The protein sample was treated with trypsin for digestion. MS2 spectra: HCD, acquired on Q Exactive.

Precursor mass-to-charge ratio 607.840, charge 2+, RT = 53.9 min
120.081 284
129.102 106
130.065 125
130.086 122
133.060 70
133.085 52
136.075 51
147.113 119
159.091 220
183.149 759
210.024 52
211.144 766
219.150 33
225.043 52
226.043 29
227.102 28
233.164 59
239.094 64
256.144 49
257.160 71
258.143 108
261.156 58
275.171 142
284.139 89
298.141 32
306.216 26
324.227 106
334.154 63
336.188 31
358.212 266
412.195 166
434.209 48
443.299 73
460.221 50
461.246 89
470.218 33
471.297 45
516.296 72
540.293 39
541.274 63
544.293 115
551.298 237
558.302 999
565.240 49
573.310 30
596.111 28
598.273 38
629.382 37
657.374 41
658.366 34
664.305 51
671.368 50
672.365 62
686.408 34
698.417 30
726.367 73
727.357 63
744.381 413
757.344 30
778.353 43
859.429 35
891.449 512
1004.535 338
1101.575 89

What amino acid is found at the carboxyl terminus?
Lysine (K)

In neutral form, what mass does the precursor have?
1213.665 Da. Working: subtract the proton mass 1.00728 from the m/z, then multiply by 2.

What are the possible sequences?
LPLFWPWQK - firm

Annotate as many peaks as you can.
Imm-F 120.08
y(1)-H2O+ 129.10
y(1)-NH3+ 130.09
y(1)+ 147.11
Imm-W 159.09
a(2)+ 183.15
b(2)+ 211.14
int(WP-CO) 256.14
y(2)-H2O+ 257.16
y(2)-NH3+ 258.14
y(2)+ 275.17
int(WP) 284.14
b(3)-H2O+ 306.22
b(3)+ 324.23
int(FW) 334.15
int(PLF) 358.21
int(PWQ) 412.20
a(4)+ 443.30
y(3)+ 461.25
int(WPW) 470.22
b(4)+ 471.30
y(4)-H2O+ 540.29
y(4)-NH3+ 541.27
int(PLFW) 544.29
y(8)++ 551.30
y(4)+ 558.30
int(WPWQ) 598.27
a(5)+ 629.38
b(5)+ 657.37
y(5)-NH3+ 727.36
y(5)+ 744.38
y(6)+ 891.45
y(7)+ 1004.54